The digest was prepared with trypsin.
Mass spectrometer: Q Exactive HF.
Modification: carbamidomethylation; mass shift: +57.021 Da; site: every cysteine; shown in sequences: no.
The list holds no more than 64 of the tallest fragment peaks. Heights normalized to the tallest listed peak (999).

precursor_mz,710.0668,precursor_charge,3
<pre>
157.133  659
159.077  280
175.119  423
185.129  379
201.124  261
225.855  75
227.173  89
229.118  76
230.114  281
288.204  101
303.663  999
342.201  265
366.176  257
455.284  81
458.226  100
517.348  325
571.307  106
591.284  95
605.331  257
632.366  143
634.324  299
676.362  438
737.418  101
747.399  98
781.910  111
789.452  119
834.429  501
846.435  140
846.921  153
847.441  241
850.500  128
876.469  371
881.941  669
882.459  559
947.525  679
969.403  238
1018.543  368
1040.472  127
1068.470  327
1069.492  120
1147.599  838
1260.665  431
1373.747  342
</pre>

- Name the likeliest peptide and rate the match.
  ALTGAIDILIEALSDDTKLR
How sure: 99%
Could also be: nothing close

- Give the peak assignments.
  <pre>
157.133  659 a2
159.077  280 internal TG
175.119  423 y1
185.129  379 b2
201.124  261 internal LS
225.855  75 ?
227.173  89 ?
229.118  76 internal ID
230.114  281 internal TGA
288.204  101 y2
303.663  999 ?
342.201  265 internal IDI
366.176  257 ?
455.284  81 internal IDIL
458.226  100 ?
517.348  325 y4
571.307  106 ?
591.284  95 ?
605.331  257 ?
632.366  143 y5
634.324  299 ?
676.362  438 ?
737.418  101 b8-H2O
747.399  98 y6
781.910  111 ?
789.452  119 ?
834.429  501 y7
846.435  140 ?
846.921  153 ?
847.441  241 ?
850.500  128 b9-H2O
876.469  371 ?
881.941  669 ?
882.459  559 ?
947.525  679 y8
969.403  238 ?
1018.543  368 y9
1040.472  127 ?
1068.470  327 ?
1069.492  120 ?
1147.599  838 y10
1260.665  431 y11
1373.747  342 y12
</pre>

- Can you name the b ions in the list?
  b2.